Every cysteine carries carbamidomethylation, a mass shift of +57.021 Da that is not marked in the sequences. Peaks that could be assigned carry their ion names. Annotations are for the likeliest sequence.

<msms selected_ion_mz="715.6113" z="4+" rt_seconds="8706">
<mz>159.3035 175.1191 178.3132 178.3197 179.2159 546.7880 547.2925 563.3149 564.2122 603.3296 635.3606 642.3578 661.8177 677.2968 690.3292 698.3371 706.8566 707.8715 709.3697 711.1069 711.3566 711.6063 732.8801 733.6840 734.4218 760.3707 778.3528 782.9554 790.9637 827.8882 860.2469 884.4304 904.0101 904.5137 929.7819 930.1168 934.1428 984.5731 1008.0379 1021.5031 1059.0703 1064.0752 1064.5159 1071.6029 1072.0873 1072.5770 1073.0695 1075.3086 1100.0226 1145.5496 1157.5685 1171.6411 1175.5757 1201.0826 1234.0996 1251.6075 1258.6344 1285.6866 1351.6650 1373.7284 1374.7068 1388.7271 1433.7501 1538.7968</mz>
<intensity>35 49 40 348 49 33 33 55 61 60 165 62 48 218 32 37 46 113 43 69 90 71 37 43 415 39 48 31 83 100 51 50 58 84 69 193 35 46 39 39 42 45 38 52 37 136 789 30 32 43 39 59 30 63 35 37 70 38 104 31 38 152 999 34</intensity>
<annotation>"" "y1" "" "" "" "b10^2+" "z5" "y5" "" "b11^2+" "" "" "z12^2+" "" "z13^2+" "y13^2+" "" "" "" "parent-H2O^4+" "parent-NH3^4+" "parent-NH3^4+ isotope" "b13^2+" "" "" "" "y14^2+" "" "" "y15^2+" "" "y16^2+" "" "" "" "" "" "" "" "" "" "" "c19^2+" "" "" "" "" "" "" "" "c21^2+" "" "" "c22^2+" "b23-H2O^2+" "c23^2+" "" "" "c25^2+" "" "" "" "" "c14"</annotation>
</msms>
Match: HLQDLGSLDLIVCGFMSHSSVSTTVR
Reliability: high
Elemental formula: C122H199N35O40S2 | Theoretical neutral mass: 2858.4055 Da | Precursor error: +3.7 ppm | Intensity explained: 19% | Backbone bonds with an ion: 10 of 25 | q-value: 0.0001 | Observed mass: 2858.416 Da

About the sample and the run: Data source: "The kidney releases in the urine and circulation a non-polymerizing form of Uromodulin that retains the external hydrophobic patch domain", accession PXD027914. The study asks whether a non-polymerizing form of uromodulin that keeps the external hydrophobic patch (THP+EHP) exists in urine and serum. Uromodulin was immunoprecipitated from human urine (after removing polymerizing THP) or from serum and digested with trypsin or chymotrypsin to map its C terminus by LC-MS/MS with different fragmentation modes. Recorded for this sample: organism: Homo sapiens; method: Orbitrap Fusion Lumos, trypsin digest, EThcD. The sample was digested using trypsin. Fragmentation | EThcD.